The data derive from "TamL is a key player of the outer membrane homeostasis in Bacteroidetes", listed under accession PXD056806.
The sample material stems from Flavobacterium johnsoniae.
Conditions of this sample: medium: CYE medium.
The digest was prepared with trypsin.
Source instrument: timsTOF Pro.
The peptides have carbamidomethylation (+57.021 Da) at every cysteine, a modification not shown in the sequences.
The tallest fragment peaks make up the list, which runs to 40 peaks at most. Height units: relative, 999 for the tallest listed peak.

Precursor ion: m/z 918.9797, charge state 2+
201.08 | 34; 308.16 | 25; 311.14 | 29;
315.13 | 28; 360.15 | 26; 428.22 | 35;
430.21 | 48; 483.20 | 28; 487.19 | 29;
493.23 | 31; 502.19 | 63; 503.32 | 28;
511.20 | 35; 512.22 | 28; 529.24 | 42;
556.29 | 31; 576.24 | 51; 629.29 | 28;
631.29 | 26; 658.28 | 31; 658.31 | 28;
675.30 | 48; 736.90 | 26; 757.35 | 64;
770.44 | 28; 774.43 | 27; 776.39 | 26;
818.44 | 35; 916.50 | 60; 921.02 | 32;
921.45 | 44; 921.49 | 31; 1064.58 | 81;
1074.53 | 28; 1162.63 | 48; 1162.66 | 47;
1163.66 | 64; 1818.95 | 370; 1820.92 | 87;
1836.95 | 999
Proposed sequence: EAFGNGVVFVAENLKDK, 90%
Chemical formula: C83H129N21O26
Calculated mass: 1835.9418 Da
Backbone bonds with an ion: 5 of 16
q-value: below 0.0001
Neutral mass: 1835.945 Da
Identified fragments: 503.32 (y4), 916.50 (y8), 1162.66 (y10), 201.08 (b2), 576.24 (b6), 675.30 (b7), 921.45 (b9), 736.90 (y14-NH3^2), 502.19 (b5-NH3), 658.28 (b7-NH3), 757.35 (b8-NH3), 1074.53 (b11-NH3), 1836.95 (precursor), 1163.66 (y10 iso1)